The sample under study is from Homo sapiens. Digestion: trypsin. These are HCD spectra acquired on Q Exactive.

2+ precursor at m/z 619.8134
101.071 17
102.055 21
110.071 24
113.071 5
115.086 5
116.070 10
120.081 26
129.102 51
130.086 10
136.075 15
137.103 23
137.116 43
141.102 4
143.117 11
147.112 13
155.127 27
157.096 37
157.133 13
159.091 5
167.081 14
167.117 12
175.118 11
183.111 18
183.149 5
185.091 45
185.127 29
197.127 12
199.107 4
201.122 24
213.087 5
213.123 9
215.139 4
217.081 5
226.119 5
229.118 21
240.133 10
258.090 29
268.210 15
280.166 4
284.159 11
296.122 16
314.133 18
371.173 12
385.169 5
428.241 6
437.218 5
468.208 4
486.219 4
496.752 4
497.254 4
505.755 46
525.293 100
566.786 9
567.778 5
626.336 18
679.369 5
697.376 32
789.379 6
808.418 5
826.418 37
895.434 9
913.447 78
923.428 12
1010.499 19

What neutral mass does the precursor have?
The neutral mass is 1237.612 Da, from (m/z − 1.00728) × 2.

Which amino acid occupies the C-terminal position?
Lysine, symbol K.

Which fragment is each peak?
{"E immonium": 102.055, "y1-18": 137.116, "y1": 155.127, "internal PS-28": 157.096, "internal PS-18": 167.081, "internal PS": 185.091, "internal TP": 199.107, "a2": 201.122, "internal DP": 213.087, "internal SE": 217.081, "b2": 229.118, "internal PC(+57.02)": 258.090, "y2": 268.210, "internal PSE-18": 296.122, "internal PSE": 314.133, "internal PC(+57.02)I": 371.173, "internal PSEA": 385.169, "y3": 428.241, "internal PSEAT": 486.219, "y9-18^2": 496.752, "y9-18^2 13C": 497.254, "y9^2": 505.755, "y4": 525.293, "y5": 626.336, "y6-18": 679.369, "y6": 697.376, "y7": 826.418, "y8-18": 895.434, "y8": 913.447, "y9": 1010.499}

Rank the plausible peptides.
LDPSEATPC(+57.02)IK(+8.01), 99%

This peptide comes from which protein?
Transcription factor COE2 (EBF2, Q9HAK2), residues 246 to 256 (shared; other genes: 2).

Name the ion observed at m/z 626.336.
The m/z 626.336 peak is y5, meaning the last 5 residues (TPCIK), charge 1+.

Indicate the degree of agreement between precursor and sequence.
m/z (calc) = 619.8125; error = +1.5 ppm.